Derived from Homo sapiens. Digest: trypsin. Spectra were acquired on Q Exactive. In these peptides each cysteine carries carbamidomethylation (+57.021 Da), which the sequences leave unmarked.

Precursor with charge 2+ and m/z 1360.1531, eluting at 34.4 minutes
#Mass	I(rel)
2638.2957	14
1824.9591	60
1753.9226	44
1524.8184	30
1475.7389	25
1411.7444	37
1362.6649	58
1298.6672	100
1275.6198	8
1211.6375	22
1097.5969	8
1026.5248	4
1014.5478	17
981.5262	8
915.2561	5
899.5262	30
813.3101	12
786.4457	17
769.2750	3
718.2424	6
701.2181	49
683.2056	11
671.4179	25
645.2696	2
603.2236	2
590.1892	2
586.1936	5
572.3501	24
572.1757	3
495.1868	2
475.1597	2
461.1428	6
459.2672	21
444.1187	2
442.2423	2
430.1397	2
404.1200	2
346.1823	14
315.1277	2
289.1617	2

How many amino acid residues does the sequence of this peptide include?
It has 25 residues.

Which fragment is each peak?
289.1617 [y3+], 346.1823 [y4+], 459.2672 [y5+], 572.3501 [y6+], 671.4179 [y7+], 786.4457 [y8+], 899.5262 [y9+], 1014.5478 [y10+], 1275.6198 [y12+], 1362.6649 [y13+], 1475.7389 [y14+], 315.1277 [b3+], 475.1597 [b4+], 603.2236 [b5+], 718.2424 [b6+], 442.2423 [y5-NH3+], 1097.5969 [y11-CH4SO+], 1211.6375 [y12-CH4SO+], 1298.6672 [y13-CH4SO+], 1411.7444 [y14-CH4SO+], 586.1936 [b5-NH3+], 701.2181 [b6-NH3+], 813.3101 [b7-H2O+], 404.1200 [internal CQD], 461.1428 [internal GCQD]

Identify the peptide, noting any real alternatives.
#1 QEGCQDIATQLISNM(+15.99)DIDVILGGGR, 99%

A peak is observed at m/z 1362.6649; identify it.
m/z 1362.6649, ion y13+, the last 13 residues (SNMDIDVILGGGR), charge 1+.

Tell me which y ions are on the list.
y3, y4, y5, y6, y7, y8, y9, y10, y12, y13 and y14.

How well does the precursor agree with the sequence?
The calculated m/z comes out at 1360.1549, for an error of -1.3 ppm.

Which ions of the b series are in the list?
b3, b4, b5 and b6.